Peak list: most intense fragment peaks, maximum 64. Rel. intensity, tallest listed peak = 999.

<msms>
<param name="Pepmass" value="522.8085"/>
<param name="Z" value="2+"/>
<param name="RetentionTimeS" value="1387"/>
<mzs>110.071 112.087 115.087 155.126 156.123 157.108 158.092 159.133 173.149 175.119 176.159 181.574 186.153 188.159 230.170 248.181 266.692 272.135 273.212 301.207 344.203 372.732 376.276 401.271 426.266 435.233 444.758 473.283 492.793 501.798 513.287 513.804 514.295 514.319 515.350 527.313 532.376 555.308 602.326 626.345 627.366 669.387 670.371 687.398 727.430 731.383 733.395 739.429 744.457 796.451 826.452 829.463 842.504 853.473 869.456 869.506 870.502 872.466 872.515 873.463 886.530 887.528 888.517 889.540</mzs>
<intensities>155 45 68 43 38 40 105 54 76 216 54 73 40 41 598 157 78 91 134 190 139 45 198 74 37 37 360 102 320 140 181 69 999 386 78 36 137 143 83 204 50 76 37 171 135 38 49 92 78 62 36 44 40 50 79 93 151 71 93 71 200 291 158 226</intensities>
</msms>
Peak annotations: 112.087 [R-NH3 immonium], 157.108 [y1-H2O], 158.092 [y1-NH3], 175.119 [y1], 230.170 [whole tag], 272.135 [y3-NH3], 426.266 [b2-NH3], 473.283 [y5], 513.804 [p-H2O 2+], 514.295 [p-NH3 2+], 555.308 [b3-NH3], 602.326 [y6], 626.345 [b4-NH3], 739.429 [b5-NH3], 796.451 [b6-NH3], 842.504 [a7], 853.473 [b7-NH3], 870.502 [b7]
Ranking:
* [TMT6plex]-GREALGGR [90%]
Modifications: a TMT 6/10/11-plex tag on the N-terminus
Monoisotopic mass: 1043.6039 Da
Intensity explained: 37%
Bond coverage: 3 of 7
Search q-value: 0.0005
Protein match: Microtubule-associated protein 1A (Map1a, Q9QYR6)
Species: Mus musculus

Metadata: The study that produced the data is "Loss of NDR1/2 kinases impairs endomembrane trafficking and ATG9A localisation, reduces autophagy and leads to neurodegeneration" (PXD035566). Sample from Mus musculus. The sample: strain: C57BL/6J background; material: hippocampus; time: postnatal day 20; extract: total proteome (phospho-enrichment flow-through), high-pH reversed-phase fraction; tmt mix: 5 control and 5 Ndr1/2 double knockout hippocampi; fraction: high-pH fraction 4. The peptides come from proteins digested with trypsin. Fragmentation: HCD; instrument: Orbitrap Eclipse.